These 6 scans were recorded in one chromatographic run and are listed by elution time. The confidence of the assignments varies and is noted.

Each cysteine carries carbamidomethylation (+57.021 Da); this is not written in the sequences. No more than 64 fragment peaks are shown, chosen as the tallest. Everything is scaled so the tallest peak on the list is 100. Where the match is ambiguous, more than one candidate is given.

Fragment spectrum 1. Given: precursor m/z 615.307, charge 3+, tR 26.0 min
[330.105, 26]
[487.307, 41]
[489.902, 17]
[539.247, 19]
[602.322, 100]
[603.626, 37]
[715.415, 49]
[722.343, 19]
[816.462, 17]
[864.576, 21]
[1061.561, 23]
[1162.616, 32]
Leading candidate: QAM[Oxidation]TPHTSGTTIDAQLR, medium, 70%; QAMTPH[Oxidation]TSGTTIDAQLR, very low, 10%; QAMTP[Oxidation]HTSGTTIDAQLR, very low, 10%
Too few site-determining ions to place the modification firmly.
Peak assignments for the leading candidate: 487.307: y4 | 602.322: y5 | 715.415: y6 | 816.462: y7 | 1061.561: y10 | 1162.616: y11

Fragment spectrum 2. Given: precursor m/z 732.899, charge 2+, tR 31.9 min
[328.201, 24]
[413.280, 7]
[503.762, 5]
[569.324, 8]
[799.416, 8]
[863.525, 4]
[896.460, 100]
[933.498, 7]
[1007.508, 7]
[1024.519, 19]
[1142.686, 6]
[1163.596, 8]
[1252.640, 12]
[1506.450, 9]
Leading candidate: VLDIQPTEIH[Oxidation]QR, very low, 30%; VLDIQP[Oxidation]TEIHQR, very low, 5%
Too few site-determining ions to place the modification firmly.
Peak assignments for the leading candidate: 799.416: y6 | 1024.519: y8 | 1252.640: y10 | 569.324: b5 | 896.460: b8 | 1007.508: y8-NH3 | 503.762: y8-H2O 2+

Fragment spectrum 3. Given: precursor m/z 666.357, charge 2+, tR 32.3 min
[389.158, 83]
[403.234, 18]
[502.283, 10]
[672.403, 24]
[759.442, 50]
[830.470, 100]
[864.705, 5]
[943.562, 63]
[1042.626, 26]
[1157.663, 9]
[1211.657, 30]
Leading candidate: WAMLGTLGAIAVE, low, 60%
Peak assignments: 502.283: y5 | 672.403: y7 | 830.470: y9 | 943.562: y10 | 389.158: b3

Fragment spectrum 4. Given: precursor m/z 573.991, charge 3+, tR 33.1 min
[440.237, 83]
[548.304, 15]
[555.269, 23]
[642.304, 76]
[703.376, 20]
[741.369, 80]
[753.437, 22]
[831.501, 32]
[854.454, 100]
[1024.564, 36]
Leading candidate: IAIQAGAAGIIVSN[Deamidated]HGAR, fairly high, 90%
PTMs: deamidation on N14; Backbone bonds with an ion: 8 of 17; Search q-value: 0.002
Peak assignments: 440.237: y4 | 555.269: y5 | 642.304: y6 | 741.369: y7 | 854.454: y8 | 1024.564: y10 | 548.304: y11 2+ | 753.437: b9 | 703.376: y15-NH3 2+

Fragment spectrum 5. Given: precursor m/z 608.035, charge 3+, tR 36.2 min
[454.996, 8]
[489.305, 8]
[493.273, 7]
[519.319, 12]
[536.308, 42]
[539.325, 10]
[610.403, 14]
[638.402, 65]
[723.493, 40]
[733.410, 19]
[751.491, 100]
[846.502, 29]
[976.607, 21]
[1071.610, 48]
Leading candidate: LRPATVLPQLVDASTLK, fairly high, 90%
PTMs: none; Backbone bonds with an ion: 6 of 16; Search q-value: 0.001
Peak assignments: 519.319: y5 | 733.410: y7 | 846.502: y8 | 1071.610: y10 | 536.308: y10 2+ | 539.325: b5 | 638.402: b6 | 751.491: b7 | 976.607: b9 | 723.493: a7

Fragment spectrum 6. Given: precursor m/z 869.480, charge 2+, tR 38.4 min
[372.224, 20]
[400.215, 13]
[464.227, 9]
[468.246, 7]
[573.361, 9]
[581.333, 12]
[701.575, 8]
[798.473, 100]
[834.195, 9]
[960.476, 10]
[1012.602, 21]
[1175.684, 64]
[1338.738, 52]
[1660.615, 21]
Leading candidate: VSNVYYTIPQIELAK, fairly high, 90%
PTMs: none; Backbone bonds with an ion: 5 of 14; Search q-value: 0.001
Peak assignments: 573.361: y5 | 798.473: y7 | 1012.602: y9 | 1175.684: y10 | 1338.738: y11 | 400.215: b4 | 372.224: a4 | 468.246: internal-PQIE | 581.333: internal-PQIEL

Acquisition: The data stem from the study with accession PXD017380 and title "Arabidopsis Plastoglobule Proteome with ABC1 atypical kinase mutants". Organism(s): Arabidopsis thaliana. Conditions of this sample: strain: Col-0; time: 2.5 weeks growth; medium: soil, 16 hour photoperiod. Enzyme: trypsin. MS used: Q Exactive.